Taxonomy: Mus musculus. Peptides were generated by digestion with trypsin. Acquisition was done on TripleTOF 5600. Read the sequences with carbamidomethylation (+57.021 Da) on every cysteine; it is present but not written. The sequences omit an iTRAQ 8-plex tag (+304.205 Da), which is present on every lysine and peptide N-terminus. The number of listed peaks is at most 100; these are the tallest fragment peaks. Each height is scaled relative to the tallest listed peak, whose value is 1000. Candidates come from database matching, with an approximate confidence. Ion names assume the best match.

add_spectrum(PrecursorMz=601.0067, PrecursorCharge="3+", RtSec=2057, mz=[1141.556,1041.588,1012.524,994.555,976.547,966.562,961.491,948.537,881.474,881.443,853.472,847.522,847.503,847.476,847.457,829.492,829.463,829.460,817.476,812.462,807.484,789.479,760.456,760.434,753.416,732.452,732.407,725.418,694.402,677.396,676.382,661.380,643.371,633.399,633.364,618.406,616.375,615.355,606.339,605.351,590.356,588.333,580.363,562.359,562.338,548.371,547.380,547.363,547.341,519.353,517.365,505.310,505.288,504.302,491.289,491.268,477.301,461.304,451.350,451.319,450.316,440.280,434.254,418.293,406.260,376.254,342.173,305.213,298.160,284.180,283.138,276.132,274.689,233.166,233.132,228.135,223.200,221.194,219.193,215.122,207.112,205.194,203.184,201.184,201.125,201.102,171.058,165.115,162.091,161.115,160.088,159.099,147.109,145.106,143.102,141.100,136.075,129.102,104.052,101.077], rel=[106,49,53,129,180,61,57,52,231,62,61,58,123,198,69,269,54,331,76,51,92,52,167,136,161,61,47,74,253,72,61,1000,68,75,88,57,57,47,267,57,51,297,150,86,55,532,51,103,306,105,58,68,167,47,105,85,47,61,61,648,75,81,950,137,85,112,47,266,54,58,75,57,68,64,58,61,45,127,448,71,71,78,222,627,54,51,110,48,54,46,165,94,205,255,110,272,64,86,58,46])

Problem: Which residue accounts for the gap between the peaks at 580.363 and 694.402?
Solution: The gap amounts to 114.039; the matching residue is asparagine (N) at residue mass 114.043.

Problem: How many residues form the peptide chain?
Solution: It contains 10 residues.

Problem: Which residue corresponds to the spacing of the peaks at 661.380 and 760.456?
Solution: Delta = 99.076; match: valine (V) (residue mass 99.068).

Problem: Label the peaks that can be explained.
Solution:
mz,ion
451.319,y1
580.363,y2
694.402,y3
807.484,y4
1041.588,y6
434.254,b1
547.341,b2
661.380,b3
760.456,b4
847.476,b5
994.555,b6
562.359,y2-H2O
676.382,y3-H2O
789.479,y4-H2O
643.371,b3-H2O
829.463,b5-H2O
976.547,b6-H2O
406.260,a1
519.353,a2
633.399,a3
732.452,a4
966.562,a6
305.213,intact tag

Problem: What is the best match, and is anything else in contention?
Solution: ELNVSFINEK - 0.90

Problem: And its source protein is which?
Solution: Choline-phosphate cytidylyltransferase A (Pcyt1a, P49586), residues 229 to 238 (shared; other genes: 1).